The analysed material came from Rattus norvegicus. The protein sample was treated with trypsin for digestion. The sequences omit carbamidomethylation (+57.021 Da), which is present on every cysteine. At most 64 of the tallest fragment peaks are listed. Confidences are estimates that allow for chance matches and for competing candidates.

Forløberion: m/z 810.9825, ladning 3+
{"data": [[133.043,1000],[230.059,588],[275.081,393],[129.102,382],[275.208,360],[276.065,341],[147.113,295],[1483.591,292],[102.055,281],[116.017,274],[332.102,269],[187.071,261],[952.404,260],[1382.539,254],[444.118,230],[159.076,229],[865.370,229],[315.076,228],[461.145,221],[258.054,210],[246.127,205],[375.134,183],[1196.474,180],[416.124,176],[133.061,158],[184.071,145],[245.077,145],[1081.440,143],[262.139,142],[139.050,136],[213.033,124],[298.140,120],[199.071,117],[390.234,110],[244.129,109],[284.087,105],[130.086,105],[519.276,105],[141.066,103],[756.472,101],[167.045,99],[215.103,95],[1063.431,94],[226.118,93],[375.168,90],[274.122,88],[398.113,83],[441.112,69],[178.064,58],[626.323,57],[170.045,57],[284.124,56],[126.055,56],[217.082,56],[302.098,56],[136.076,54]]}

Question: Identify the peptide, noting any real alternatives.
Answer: CNGEVDCITGEDESGCEEDKK
How sure: 0.99

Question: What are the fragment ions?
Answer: 102.055 = imm E; 129.102 = y_1-H2O; 130.086 = y_1-NH3; 133.043 = a_1; 141.066 = int TG-H2O; 147.113 = y_1; 159.076 = int TG; 187.071 = int GE; 199.071 = int ES-H2O; 215.103 = int VD; 217.082 = int ES; 244.129 = int DK; 245.077 = int ED; 246.127 = int CI-CO; 258.054 = b_2-NH3; 274.122 = int CI; 275.081 = b_2; 275.208 = y_2; 276.065 = int DC; 284.087 = int GED-H2O; 302.098 = int GED; 315.076 = b_3-NH3; 332.102 = b_3; 375.134 = int VDC; 375.168 = int CIT; 390.234 = y_3; 444.118 = b_4-NH3; 461.145 = b_4; 519.276 = y_4; 865.370 = y_7; 952.404 = y_8; 1063.431 = y_9-H2O; 1081.440 = y_9; 1196.474 = y_10; 1382.539 = y_12; 1483.591 = y_13

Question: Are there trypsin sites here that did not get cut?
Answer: 1 in total, after K20.

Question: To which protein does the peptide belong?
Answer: Complement factor I (Cfi, Q9WUW3), residues 283 to 303.

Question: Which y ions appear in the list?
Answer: y1, y2, y3, y4, y7, y8, y9, y10, y12 and y13.

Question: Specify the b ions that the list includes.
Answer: b2, b3 and b4.